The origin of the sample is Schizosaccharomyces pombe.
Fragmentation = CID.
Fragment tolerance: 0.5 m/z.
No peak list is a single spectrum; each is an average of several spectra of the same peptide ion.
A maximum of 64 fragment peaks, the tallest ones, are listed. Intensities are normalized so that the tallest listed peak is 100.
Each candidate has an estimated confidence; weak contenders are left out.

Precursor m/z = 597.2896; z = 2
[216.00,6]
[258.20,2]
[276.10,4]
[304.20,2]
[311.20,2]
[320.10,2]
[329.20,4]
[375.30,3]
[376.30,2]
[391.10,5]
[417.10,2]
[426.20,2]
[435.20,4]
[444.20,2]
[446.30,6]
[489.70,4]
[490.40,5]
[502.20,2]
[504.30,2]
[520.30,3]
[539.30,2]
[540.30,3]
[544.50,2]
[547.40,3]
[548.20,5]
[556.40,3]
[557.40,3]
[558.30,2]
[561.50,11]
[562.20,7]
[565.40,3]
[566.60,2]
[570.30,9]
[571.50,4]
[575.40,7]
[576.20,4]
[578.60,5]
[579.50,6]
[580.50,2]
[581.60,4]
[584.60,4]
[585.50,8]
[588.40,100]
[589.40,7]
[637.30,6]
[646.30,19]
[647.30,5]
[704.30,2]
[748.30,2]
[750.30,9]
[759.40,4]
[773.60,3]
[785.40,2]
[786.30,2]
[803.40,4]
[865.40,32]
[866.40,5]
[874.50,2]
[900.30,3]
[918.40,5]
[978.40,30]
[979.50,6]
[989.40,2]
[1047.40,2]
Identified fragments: y2 (276.10); y3 (391.10); y5 (637.30); y6 (750.30); y7 (865.40); y8 (978.40); y8++ (489.70); b2 (216.00); b3 (329.20); b4 (444.20); b6 (704.30); b7 (803.40); b8 (918.40); b9 (1047.40); b7-H2O (785.40); b7-NH3 (786.30); b8-H2O (900.30); parent-H2O++ (588.40); y7 isotope (866.40); y8 isotope (979.50)
Suggested sequence: NTLDLM[Oxidation]VDEK [0.99]
Modified residues: oxidation on M6
Chemical formula: C49H84N12O20S
Monoisotopic mass: 1192.5646 Da
Backbone bonds with an ion: 8 of 9
Protein: Dihydroxy-acid dehydratase, mitochondrial (SPAC17G8.06c, Q10318)
Location: 548-557
Order taken from the database: N1-T2